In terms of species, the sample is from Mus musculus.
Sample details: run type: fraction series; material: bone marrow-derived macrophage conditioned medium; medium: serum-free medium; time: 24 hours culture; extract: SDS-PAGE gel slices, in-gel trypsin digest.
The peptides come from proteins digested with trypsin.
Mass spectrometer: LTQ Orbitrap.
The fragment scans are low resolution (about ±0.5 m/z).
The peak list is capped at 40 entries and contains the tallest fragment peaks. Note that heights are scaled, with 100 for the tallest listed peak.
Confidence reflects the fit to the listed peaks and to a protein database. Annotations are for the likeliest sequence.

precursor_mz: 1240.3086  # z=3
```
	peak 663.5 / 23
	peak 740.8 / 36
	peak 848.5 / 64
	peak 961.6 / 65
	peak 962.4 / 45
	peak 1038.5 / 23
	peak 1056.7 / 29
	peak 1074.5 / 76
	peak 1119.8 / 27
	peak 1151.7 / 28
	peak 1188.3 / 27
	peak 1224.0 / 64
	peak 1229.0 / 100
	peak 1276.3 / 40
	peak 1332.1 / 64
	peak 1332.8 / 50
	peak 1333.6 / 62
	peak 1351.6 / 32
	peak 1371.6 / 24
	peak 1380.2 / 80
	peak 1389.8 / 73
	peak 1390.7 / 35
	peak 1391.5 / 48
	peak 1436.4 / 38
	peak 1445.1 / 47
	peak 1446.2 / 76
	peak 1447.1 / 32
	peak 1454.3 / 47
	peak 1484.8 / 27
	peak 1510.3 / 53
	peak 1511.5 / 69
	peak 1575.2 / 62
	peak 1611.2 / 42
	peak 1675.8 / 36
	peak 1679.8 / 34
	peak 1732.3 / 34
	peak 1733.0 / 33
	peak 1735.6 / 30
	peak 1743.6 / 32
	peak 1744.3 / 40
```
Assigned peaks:
y_6 663.5
y_8 +NA 848.5
y_9 +L 961.6
y_10 +I 1074.5
y_23^2+ 1332.1
y_24^2+ +D 1389.8
y_26^2+ +LQ 1510.3
y_27^2+ +E 1575.2
b_23^2+ 1380.2
b_24^2+ +L 1436.4
b_29^3+ 1119.8
b_30^2+ +E 1743.6
b_9-18 1038.5
b_10-18 1151.7
b_23-17^2+ 1371.6
b_9 or y_10-18 1056.7
b_25-18^2+ or b_25-17^2+ 1484.8
y_9 isotope 962.4
Proposed peptides:
  EKIEAELQDIC(+57.02)NDVLELLDKYLILNATQAESK - 90%
Modified residues: carbamidomethylation on C11; Intensity explained: 45%; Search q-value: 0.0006; Taxon: Mus musculus; Observed mass: 3717.904 Da